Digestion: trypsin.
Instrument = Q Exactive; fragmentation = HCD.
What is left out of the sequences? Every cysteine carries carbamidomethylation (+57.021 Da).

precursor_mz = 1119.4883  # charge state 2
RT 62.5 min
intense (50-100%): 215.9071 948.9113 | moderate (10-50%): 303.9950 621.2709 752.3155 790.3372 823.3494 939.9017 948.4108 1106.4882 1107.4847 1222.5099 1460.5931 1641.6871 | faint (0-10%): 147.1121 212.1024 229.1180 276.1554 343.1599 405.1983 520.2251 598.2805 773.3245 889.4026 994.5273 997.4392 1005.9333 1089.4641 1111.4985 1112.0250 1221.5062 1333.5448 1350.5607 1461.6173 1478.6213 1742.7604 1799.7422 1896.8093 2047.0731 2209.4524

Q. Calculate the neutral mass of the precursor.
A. First m/z − 1.00728, then × 2: 2236.962 Da.

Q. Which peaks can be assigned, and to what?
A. 147.11 -> y1; 276.16 -> y2; 405.20 -> y3; 520.23 -> y4; 621.27 -> y5; 752.32 -> y6; 823.35 -> y7; 1106.49 -> y9; 1221.51 -> y10; 948.41 -> y16^2; 229.12 -> b2; 343.16 -> b3; 598.28 -> b6; 889.40 -> b8; 1089.46 -> y9-NH3; 1460.59 -> y12-NH3; 939.90 -> y16-NH3^2; 1107.48 -> y9 M+1

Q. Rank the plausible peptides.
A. VENPGTYQQDPWAMTDEEK [99%]

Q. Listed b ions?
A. b2, b3, b6 and b8.

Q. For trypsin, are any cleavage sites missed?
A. None present.

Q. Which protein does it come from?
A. AH receptor-interacting protein (AIP, Q7YRC1), residues 157 to 175.